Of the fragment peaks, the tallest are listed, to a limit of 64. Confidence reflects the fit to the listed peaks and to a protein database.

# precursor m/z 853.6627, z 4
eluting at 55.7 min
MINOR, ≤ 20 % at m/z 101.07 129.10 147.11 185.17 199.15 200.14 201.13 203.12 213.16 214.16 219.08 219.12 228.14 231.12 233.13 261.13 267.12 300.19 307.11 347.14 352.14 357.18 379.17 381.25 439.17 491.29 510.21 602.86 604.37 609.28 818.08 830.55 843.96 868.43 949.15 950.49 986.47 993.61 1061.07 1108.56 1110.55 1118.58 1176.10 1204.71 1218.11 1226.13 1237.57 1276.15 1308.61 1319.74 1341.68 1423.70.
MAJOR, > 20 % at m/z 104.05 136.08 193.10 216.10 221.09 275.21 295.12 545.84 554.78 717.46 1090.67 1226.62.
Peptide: GYMSQYMVTDN(+0.98)DKMEANLDNPYILITDKK (confidence 80%); GYMSQYMVTDNDKMEAN(+0.98)LDNPYILITDKK (confidence 15%)
Neutral mass: 3410.622 Da
What each peak is (best match): 147.11: y1, 275.21: y2, 491.29: y4, 604.37: y5, 717.46: y6, 830.55: y7, 993.61: y8, 1090.67: y9, 545.84: y9^2, 1204.71: y10, 602.86: y10^2, 1319.74: y11, 1061.07: y18^2, 1118.58: y19^2, 1176.10: y20^2, 1226.62: y21^2, 818.08: y21^3, 1276.15: y22^2, 1341.68: y23^2, 949.15: y24^3, 221.09: b2, 352.14: b3, 439.17: b4, 129.10: y1-H2O, 1218.11: y21-NH3^2, 193.10: a2, 200.14: int NL-CO, 201.13: int VT, 203.12: int MV-CO, 216.10: int SQ, 219.08: int MS, 228.14: int NL, 231.12: int MV, 233.13: int PY-CO, 261.13: int PY, 267.12: int YM-CO, 295.12: int YM, 347.14: int MSQ, 379.17: int SQY, 510.21: int YMSQ, 101.07: imm Q, 104.05: imm M, 136.08: imm Y

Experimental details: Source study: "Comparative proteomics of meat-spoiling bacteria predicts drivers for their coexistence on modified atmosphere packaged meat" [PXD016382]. Experimental condition: material: bacterial cells; medium: meat simulation medium; time: exponential growth phase. The peptides result from digestion with trypsin. Instrument: Q Exactive HF-X, HCD.